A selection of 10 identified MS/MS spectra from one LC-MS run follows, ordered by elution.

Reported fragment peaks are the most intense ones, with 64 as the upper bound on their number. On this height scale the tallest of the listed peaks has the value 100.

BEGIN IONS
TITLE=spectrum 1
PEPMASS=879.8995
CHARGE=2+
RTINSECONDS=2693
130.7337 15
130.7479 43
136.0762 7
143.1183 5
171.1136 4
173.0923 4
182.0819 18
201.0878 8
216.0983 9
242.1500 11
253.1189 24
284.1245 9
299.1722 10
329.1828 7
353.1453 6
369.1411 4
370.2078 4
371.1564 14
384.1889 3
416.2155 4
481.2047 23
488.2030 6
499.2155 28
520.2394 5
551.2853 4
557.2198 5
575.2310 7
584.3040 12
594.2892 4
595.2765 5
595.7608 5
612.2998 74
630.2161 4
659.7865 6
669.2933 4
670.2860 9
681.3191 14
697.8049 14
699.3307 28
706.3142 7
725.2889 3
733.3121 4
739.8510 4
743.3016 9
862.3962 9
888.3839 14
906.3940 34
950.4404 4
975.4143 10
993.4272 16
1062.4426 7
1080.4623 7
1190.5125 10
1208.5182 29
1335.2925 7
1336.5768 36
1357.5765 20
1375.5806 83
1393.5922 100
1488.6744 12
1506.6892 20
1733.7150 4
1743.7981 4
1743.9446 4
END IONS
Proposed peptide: EAADYREASSQQGLAY
Chance of being right: 99%
Peak labels:
136.0762 → imm(Y)
143.1183 → int(GL-CO)
171.1136 → int(GL)
173.0923 → a2
182.0819 → y1
201.0878 → b2
216.0983 → int(SQ)
242.1500 → int(GLA)
253.1189 → y2
299.1722 → int(QGL)
369.1411 → b4-H2O
370.2078 → int(QGLA)
551.2853 → y5
595.7608 → b11-H2O 2+
659.7865 → b12-H2O 2+
706.3142 → b6
888.3839 → b8-H2O
906.3940 → b8
975.4143 → b9-H2O
993.4272 → b9
1062.4426 → b10-H2O
1080.4623 → b10
1190.5125 → b11-H2O
1208.5182 → b11
1336.5768 → b12
1375.5806 → b13-H2O
1393.5922 → b13
1488.6744 → b14-H2O
1506.6892 → b14

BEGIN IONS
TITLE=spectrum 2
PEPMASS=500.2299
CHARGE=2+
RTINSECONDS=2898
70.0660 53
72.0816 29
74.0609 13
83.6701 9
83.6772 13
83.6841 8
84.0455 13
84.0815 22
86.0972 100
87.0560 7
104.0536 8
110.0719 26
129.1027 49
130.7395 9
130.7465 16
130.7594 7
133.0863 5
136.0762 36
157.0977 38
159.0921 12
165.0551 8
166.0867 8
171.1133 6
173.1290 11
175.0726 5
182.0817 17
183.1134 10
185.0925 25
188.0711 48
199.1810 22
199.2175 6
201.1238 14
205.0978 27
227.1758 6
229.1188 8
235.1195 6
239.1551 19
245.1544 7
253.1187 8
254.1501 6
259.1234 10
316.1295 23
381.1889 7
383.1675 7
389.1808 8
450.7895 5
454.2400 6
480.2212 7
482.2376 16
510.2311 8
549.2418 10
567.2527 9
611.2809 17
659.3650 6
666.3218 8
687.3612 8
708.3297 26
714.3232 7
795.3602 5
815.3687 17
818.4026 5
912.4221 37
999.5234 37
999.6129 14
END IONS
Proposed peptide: SPTGSHVEW
Chance of being right: 99%
Peak labels:
70.0660 → imm(P)
72.0816 → imm(V)
74.0609 → imm(T)
84.0455 → imm(E-H2O)
110.0719 → imm(H)
157.0977 → a2
159.0921 → imm(W)
185.0925 → b2
205.0978 → y1
316.1295 → y2-H2O
381.1889 → int(GSHV)
383.1675 → int(TGSH)
389.1808 → b8-H2O 2+
480.2212 → int(PTGSH)
549.2418 → b6-H2O
567.2527 → b6
666.3218 → b7
714.3232 → y6
795.3602 → b8
815.3687 → y7
912.4221 → y8

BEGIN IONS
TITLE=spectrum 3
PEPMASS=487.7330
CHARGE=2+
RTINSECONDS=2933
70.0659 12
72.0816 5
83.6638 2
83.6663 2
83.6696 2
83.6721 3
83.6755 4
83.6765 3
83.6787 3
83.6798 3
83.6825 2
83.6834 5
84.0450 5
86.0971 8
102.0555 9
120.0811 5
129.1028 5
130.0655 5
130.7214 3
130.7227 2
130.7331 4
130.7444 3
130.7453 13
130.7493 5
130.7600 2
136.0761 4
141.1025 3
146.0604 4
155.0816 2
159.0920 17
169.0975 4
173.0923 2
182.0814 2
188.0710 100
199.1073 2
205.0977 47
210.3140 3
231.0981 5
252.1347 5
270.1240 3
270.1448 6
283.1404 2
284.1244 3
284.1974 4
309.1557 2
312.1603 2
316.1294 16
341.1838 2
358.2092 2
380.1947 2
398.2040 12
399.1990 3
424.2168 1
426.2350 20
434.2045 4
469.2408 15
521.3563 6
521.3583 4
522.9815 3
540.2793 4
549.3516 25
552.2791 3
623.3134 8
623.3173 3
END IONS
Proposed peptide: APTAQATEW
Chance of being right: 99%
Peak labels:
70.0659 → imm(P)
84.0450 → imm(E-H2O)
102.0555 → imm(E)
141.1025 → a2
159.0920 → imm(W)
169.0975 → b2
205.0977 → y1
252.1347 → b3-H2O
270.1448 → b3
316.1294 → y2-H2O
341.1838 → b4
398.2040 → int(PTAQ)
469.2408 → b5
540.2793 → b6
623.3134 → b7-H2O

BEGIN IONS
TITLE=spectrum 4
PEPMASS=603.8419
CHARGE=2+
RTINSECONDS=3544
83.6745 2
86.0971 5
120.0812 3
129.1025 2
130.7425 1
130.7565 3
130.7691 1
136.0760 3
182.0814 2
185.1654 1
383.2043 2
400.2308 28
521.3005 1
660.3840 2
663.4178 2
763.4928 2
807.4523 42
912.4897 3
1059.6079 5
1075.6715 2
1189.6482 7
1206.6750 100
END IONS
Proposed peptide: RKDPRQIFF
Chance of being right: 90%
Peak labels:
86.0971 → imm(L/I)
120.0812 → imm(F)
383.2043 → b3-NH3
400.2308 → b3
521.3005 → b8 2+
807.4523 → y6
1206.6750 → p

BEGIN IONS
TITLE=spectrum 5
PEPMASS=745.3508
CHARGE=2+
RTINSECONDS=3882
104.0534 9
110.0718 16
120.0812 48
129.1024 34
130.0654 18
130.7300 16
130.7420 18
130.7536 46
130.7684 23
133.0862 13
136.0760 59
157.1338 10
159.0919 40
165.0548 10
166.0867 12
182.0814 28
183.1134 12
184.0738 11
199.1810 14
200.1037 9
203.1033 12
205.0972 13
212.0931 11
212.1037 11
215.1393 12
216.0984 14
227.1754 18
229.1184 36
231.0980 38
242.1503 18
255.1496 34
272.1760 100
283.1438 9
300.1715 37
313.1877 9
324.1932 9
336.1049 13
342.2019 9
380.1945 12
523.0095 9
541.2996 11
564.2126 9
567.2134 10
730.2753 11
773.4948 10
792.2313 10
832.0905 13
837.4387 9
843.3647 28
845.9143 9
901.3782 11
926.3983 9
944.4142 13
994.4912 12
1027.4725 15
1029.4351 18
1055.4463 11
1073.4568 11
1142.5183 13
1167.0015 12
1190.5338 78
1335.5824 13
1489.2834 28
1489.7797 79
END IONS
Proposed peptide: WLYGEDHQITEV
Chance of being right: 90%
Peak labels:
110.0718 → imm(H)
136.0760 → imm(Y)
159.0919 → imm(W)
229.1184 → y2-H2O
272.1760 → a2
300.1715 → b2
901.3782 → b7
1027.4725 → y9
1029.4351 → b8
1142.5183 → b9
1190.5338 → y10

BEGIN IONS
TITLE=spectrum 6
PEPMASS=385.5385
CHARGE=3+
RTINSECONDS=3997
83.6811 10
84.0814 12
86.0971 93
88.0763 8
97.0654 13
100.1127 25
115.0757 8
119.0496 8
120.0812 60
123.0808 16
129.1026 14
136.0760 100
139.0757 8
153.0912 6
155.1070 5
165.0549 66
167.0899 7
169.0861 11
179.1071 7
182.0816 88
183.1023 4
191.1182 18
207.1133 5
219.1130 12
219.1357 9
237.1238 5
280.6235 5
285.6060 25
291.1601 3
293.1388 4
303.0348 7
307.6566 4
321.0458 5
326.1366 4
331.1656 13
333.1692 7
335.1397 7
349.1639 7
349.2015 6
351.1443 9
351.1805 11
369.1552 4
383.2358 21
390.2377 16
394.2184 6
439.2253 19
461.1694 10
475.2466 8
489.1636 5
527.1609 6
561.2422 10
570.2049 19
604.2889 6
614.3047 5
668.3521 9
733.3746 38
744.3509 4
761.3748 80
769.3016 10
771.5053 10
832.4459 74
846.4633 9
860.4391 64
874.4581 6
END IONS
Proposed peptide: KQHYGFVLY
Chance of being right: 99%
Peak labels:
84.0814 → imm(K-NH3)
86.0971 → imm(L/I)
120.0812 → imm(F)
136.0760 → imm(Y)
182.0816 → y1
307.6566 → b5 2+
394.2184 → b3
614.3047 → b5
733.3746 → a6
744.3509 → b6-NH3
761.3748 → b6
832.4459 → a7
860.4391 → b7

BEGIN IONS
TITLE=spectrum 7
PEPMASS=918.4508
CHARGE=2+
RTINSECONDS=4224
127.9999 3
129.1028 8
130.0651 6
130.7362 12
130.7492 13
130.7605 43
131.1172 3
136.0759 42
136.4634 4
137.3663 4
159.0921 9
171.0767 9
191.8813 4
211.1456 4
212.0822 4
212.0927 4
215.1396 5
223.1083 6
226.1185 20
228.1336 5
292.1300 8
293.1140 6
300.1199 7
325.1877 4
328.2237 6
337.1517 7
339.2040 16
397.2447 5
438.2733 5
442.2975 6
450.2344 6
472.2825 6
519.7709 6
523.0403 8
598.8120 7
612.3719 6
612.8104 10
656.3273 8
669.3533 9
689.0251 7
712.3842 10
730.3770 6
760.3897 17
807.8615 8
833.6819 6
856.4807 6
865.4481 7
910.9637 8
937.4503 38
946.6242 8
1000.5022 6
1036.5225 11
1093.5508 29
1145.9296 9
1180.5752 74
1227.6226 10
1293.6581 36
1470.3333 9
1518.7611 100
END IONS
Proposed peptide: STEPQLSGVGDRQWLY
Chance of being right: 90%
Peak labels:
136.0759 → imm(Y)
159.0921 → imm(W)
171.0767 → b2-H2O
226.1185 → int(PQ)
300.1199 → b3-H2O
339.2040 → int(PQL)
656.3273 → b6
937.4503 → y7
1036.5225 → y8
1093.5508 → y9
1180.5752 → y10
1293.6581 → y11
1518.7611 → y13

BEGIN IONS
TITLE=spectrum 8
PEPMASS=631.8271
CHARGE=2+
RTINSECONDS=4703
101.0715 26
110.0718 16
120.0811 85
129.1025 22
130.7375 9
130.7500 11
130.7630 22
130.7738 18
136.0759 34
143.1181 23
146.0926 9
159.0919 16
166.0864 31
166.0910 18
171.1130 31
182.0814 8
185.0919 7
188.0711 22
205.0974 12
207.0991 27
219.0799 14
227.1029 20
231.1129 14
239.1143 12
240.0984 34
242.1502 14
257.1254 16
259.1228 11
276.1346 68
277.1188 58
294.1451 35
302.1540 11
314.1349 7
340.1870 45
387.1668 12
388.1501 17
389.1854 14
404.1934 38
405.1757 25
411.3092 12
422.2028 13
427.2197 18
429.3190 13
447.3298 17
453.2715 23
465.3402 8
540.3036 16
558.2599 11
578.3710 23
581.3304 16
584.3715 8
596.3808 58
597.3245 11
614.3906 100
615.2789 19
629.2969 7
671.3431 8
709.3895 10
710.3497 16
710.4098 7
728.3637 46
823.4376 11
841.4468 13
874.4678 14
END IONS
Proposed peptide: VAMSPELIQQF
Chance of being right: 99%
Peak labels:
101.0715 → imm(Q)
120.0811 → imm(F)
143.1181 → a2
166.0864 → y1
171.1130 → b2
276.1346 → y2-H2O
277.1188 → y2-NH3
294.1451 → y2
302.1540 → b3
314.1349 → int(SPE)
340.1870 → int(PEL)
387.1668 → int(AMSP)
389.1854 → b4
404.1934 → y3-H2O
405.1757 → y3-NH3
422.2028 → y3
427.2197 → int(SPEL)
453.2715 → int(PELI)
581.3304 → int(PELIQ)
615.2789 → b6
709.3895 → int(PELIQQ)
710.3497 → b7-H2O
728.3637 → b7
823.4376 → b8-H2O
841.4468 → b8
874.4678 → y7

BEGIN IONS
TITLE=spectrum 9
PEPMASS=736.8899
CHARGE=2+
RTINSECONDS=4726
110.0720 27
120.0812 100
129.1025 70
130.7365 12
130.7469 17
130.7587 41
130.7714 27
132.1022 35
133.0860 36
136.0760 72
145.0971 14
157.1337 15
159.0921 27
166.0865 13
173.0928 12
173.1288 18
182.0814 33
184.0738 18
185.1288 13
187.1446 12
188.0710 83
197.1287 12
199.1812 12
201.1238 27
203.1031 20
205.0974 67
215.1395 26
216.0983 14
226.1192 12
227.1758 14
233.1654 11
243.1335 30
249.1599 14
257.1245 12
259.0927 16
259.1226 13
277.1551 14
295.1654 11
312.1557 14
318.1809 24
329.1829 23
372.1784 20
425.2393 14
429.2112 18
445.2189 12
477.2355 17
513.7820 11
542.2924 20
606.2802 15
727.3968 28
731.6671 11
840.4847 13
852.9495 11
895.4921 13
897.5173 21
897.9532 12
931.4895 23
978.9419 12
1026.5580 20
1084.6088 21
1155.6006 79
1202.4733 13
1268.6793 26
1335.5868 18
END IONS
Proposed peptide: TAQQINKLEELW
Chance of being right: 99%
Peak labels:
145.0971 → a2
159.0921 → imm(W)
173.0928 → b2
205.0974 → y1
318.1809 → y2
372.1784 → int(LEE)
429.2112 → b4
513.7820 → b9 2+
542.2924 → b5
897.5173 → b8
931.4895 → y7
1026.5580 → b9
1155.6006 → b10
1268.6793 → b11

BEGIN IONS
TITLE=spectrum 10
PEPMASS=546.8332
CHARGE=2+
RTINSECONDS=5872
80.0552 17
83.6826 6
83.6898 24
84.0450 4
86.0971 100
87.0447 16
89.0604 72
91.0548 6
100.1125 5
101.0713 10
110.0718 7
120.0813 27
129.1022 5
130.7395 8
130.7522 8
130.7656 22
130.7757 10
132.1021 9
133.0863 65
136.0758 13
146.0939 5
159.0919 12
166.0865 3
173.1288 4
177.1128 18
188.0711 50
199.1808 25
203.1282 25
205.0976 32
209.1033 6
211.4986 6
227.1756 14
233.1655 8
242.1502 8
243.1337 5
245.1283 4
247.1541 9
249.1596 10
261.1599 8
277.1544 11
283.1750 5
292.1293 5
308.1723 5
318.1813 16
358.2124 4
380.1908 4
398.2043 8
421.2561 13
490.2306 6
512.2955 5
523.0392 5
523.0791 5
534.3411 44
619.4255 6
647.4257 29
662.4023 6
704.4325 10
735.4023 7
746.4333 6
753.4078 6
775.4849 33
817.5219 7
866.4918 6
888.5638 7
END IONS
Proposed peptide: HAVILLQLW
Chance of being right: 99%
Peak labels:
84.0450 → imm(Q-NH3)
86.0971 → imm(L/I)
101.0713 → imm(Q)
110.0718 → imm(H)
159.0919 → imm(W)
205.0976 → y1
209.1033 → b2
308.1723 → b3
318.1813 → y2
421.2561 → b4
534.3411 → b5
619.4255 → a6
647.4257 → b6
775.4849 → b7
888.5638 → b8

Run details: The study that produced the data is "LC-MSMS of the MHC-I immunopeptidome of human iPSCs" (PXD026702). Taxon: Homo sapiens. Data were acquired on peptides that had not been treated with a protease. Measured on Q Exactive HF.